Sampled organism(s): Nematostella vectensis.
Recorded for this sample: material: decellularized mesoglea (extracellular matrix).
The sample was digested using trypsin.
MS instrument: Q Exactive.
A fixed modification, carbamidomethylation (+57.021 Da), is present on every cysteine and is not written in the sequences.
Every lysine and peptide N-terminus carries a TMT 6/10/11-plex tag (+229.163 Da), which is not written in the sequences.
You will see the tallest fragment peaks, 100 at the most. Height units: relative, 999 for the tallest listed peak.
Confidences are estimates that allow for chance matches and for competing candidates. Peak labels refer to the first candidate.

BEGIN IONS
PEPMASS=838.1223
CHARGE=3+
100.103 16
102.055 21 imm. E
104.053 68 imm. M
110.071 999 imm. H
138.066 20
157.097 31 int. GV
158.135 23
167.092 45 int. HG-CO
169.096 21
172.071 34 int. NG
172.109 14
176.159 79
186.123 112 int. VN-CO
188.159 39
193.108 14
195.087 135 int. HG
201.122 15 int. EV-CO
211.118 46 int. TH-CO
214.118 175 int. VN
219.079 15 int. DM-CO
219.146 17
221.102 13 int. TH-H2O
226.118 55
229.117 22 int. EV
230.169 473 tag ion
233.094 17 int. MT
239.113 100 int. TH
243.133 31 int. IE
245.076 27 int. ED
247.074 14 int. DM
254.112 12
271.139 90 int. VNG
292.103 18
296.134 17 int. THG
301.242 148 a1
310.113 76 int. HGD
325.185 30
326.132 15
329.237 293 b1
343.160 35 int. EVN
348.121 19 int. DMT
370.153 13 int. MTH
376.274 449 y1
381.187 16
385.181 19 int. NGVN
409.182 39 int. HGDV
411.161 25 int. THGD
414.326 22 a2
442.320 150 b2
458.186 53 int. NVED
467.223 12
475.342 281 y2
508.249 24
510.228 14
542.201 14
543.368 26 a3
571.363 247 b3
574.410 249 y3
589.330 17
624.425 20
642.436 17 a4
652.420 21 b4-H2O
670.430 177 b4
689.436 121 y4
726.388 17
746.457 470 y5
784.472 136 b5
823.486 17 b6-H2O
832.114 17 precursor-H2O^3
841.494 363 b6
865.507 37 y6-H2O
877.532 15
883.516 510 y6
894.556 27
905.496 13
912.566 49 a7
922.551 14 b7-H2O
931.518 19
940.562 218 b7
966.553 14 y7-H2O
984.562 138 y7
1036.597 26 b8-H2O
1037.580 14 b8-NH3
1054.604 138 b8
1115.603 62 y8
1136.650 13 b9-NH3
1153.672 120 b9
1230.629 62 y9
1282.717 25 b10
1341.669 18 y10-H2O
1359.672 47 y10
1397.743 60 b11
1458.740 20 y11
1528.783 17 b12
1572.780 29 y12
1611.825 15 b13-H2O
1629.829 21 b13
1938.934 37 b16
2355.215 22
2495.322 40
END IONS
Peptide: VIEVNGVNVEDMTHGDVVK (99%)
Error: +1.7 ppm | Intensity explained: 92% | Backbone bonds with an ion: 18 of 18 | From protein: PDZ domain-containing protein (NEMVEDRAFT_v1g29735, A7S1S4) | Precursor neutral mass: 2511.345 Da | Order not fixed by the main ion series: none